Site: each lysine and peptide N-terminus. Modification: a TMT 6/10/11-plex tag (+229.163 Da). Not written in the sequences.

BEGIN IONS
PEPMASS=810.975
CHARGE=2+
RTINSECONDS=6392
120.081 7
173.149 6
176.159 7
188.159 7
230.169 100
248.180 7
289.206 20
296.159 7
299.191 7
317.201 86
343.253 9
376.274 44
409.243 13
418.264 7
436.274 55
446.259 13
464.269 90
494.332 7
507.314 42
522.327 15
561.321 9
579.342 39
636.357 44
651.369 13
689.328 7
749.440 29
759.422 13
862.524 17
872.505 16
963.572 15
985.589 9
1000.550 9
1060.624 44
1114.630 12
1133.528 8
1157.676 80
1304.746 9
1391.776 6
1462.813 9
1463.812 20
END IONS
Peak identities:
y1	376.27
y2	507.31
y3	636.36
y4	749.44
y5	862.52
y6	963.57
y7	1060.62
y8	1157.68
y8 2+	579.34
y9	1304.75
b1	317.20
b2	464.27
b3	561.32
b5	759.42
b6	872.51
b7	985.59
b8	1114.63
b2-H2O	446.26
a1	289.21
a2	436.27
int(PPT)	296.16
int(PPTL)	409.24
int(PPTLI)	522.33
int(PPTLIE)	651.37
imm(F)	120.08
cleaved tag	230.17
Ranking:
- SFPPTLIEMK (confidence 0.99)
Molecular formula: C70[13C]8H127N13[15N]2O19S
Theoretical neutral mass: 1619.9362 Da
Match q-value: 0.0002
Residues whose order the peaks leave open: none

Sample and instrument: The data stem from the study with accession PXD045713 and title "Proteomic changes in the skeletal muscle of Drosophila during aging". Biological source: Drosophila melanogaster. The sample: run type: fraction series; strain: w1118; material: thorax (skeletal muscle), male; mixed conditions: age 1 week and 8 weeks; fraction: 5. Proteins were proteolysed with trypsin. Spectra were acquired by HCD fragmentation; the instrument was Orbitrap Fusion.